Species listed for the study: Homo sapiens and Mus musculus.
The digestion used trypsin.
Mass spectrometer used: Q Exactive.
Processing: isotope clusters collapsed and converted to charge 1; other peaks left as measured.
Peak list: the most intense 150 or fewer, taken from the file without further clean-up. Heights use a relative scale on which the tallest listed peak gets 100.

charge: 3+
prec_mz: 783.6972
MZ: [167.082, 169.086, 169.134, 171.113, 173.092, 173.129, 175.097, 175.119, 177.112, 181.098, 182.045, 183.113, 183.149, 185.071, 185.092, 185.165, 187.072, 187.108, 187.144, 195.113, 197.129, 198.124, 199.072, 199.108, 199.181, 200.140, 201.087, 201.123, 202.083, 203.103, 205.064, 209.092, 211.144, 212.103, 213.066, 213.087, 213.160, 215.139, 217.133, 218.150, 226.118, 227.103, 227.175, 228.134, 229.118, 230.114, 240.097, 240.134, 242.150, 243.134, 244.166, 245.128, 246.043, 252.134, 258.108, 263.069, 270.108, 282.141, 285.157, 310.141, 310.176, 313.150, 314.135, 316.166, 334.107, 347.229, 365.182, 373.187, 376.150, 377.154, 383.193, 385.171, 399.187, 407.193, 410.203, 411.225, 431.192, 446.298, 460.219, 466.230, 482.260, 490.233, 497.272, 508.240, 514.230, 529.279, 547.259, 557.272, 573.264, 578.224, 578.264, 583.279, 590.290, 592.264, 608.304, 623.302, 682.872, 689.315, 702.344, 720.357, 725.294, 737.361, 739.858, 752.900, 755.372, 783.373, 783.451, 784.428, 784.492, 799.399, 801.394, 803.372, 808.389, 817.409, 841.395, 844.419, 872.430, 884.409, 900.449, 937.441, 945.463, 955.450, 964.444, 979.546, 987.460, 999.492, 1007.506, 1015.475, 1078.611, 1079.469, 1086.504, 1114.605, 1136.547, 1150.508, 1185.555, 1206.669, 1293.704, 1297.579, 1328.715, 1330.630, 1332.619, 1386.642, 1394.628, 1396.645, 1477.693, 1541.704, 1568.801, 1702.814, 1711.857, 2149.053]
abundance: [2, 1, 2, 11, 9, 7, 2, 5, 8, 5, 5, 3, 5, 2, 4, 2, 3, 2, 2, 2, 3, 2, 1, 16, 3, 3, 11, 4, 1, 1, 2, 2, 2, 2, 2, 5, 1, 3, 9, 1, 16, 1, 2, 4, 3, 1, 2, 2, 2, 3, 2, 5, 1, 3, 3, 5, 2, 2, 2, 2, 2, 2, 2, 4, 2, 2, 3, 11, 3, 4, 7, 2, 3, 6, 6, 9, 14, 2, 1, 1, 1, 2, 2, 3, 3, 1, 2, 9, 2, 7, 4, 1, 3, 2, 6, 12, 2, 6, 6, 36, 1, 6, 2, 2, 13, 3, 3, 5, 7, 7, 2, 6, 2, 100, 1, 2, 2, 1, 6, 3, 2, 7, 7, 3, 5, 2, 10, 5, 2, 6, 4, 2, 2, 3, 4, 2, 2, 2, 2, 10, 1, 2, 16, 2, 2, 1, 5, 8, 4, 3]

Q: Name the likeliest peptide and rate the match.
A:
#1 AEPTPSPQFPFADM[+15.9949]PPPDTYK (prob. 0.99)

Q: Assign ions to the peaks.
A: y7 = 817.409 | y6 = 720.357 | y12 = 1394.628 | internal PFAD = 431.192 | y5 = 623.302 | internal PQF = 373.187 | b2 = 201.087 | y12-CH4SO = 1330.630 | internal PSPQF = 557.272 | y3 = 411.225 | a2 = 173.092 | y15-CH4SO = 1702.814 | b9 = 955.450 | y7-H2O = 799.399 | y8 = 964.444 | internal PTPS = 383.193 | internal PFADM[+15.9949] = 578.224 | y8-CH4SO = 900.449 | y6-H2O = 702.344 | y9 = 1079.469 | internal PSPQ = 410.203 | internal PTPSPQ = 608.304 | internal PPPD = 407.193 | y9-CH4SO = 1015.475 | y10-CH4SO = 1086.504 | internal PFA = 316.166 | y10 = 1150.508 | y4-H2O = 508.240 | b4 = 399.187 | b9-H2O = 937.441 | internal ADM[+15.9949] = 334.107 | y2 = 310.176 | b8 = 808.389 | internal PDT = 314.135 | internal PPD = 310.141 | internal SPQ = 313.150 | y11 = 1297.579 | y13-CH4SO = 1477.693 | internal SPQF = 460.219 | y13 = 1541.704

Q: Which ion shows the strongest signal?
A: That peak, m/z 817.409, is y7: the last 7 residues (PPPDTYK), charge 1+.